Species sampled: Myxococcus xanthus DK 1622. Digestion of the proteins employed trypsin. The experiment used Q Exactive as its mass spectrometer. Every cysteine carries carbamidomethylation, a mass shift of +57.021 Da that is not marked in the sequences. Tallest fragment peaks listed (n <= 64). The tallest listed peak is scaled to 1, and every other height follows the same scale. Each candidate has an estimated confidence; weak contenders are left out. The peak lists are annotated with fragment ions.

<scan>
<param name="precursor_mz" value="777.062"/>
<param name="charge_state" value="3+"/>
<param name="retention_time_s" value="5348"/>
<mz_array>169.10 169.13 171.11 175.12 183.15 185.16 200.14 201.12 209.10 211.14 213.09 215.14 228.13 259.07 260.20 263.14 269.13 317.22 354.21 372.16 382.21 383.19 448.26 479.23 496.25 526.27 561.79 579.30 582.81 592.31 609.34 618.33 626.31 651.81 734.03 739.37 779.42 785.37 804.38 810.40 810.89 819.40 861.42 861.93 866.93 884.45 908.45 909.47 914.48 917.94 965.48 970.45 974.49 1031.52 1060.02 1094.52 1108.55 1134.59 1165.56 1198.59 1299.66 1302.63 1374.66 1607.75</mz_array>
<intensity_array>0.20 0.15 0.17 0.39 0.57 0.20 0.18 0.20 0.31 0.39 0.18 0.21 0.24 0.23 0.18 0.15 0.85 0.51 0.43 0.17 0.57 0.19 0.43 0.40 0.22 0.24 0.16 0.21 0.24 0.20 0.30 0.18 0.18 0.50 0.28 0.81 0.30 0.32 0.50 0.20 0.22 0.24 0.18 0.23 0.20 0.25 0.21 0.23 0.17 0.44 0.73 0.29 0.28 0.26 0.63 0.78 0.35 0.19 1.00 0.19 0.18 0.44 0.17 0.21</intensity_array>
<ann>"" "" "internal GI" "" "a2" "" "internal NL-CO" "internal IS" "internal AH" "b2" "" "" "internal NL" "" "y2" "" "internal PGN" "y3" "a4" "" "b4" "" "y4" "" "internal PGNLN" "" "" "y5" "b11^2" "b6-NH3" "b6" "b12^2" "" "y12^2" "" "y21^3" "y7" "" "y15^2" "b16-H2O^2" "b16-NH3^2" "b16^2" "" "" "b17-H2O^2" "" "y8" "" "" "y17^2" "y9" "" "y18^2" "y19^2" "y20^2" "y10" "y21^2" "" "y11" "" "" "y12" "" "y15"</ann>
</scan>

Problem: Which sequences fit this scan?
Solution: LPGNLNISFAHAEGESLMMGIK [confident, 99%]